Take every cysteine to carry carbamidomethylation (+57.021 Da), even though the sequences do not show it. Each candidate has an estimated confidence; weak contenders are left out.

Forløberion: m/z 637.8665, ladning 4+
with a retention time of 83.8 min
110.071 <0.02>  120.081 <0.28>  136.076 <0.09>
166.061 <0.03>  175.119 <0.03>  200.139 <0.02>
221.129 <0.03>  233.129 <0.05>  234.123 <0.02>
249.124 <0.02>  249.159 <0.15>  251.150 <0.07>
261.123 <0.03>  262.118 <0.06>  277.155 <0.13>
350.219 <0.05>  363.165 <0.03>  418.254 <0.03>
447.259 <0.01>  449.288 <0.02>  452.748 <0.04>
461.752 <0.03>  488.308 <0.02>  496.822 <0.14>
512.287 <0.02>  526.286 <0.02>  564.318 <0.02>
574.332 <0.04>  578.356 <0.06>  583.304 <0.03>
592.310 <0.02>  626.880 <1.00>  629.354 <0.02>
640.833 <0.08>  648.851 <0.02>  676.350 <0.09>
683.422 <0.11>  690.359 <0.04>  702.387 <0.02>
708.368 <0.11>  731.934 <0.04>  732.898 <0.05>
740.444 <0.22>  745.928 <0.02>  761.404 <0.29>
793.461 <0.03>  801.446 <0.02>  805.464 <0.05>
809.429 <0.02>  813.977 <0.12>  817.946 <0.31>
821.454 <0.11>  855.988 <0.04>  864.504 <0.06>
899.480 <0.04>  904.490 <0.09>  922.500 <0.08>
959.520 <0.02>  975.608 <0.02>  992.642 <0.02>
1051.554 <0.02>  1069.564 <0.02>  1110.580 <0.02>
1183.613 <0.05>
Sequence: IHVVDSGLTFNLPYPLILRPQR
Estimated probability: 99%
Modifications: none
Elemental formula: C119H190N32O30
Calculated mass: 2547.4326 Da
Precursor error: +1.7 ppm
From protein: Cytosolic phospholipase A2 (Pla2g4a, P47713)
Location: 544-565
Measured neutral mass: 2547.437 Da
Stretches of unproven order: I1-H2, S6-G7, P15-Q21
Fragment annotation:
y1 175.119
y8 992.642
y8 2+ 496.822
y9 2+ 578.356
y10 2+ 626.880
y10 3+ 418.254
y11 2+ 683.422
y12 2+ 740.444
y13 2+ 813.977
y14 2+ 864.504
b2 251.150
b3 350.219
b4 449.288
b5 564.318
b7 708.368
b8 821.454
b9 922.500
b9 2+ 461.752
b10 1069.564
b11 1183.613
b11 2+ 592.310
b12 2+ 648.851
y8-NH3 975.608
y8-NH3 2+ 488.308
y12-NH3 2+ 731.934
y13-NH3 2+ 805.464
y14-NH3 2+ 855.988
b7-H2O 690.359
b9-H2O 904.490
b9-H2O 2+ 452.748
b10-H2O 1051.554
b10-H2O 2+ 526.286
b11-H2O 2+ 583.304
a8 793.461
int(TF-CO) 221.129
int(PY-CO) 233.129
int(FN-CO) 234.123
int(TF) 249.124
int(PY) 261.123
int(FN) 262.118
int(TFN) 363.165
H immonium 110.071
F immonium 120.081
Y immonium 136.076

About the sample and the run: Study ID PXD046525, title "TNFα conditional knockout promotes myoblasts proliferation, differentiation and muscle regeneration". The sample analysed here came from Mus musculus. Recorded for this sample: material: primary myoblasts; genotype: floxed control (Tnf flox); time: 2 days differentiation; extract: cytoplasmic protein fraction. Digestion protease: trypsin. Instrument = Orbitrap Exploris 480; fragmentation = HCD.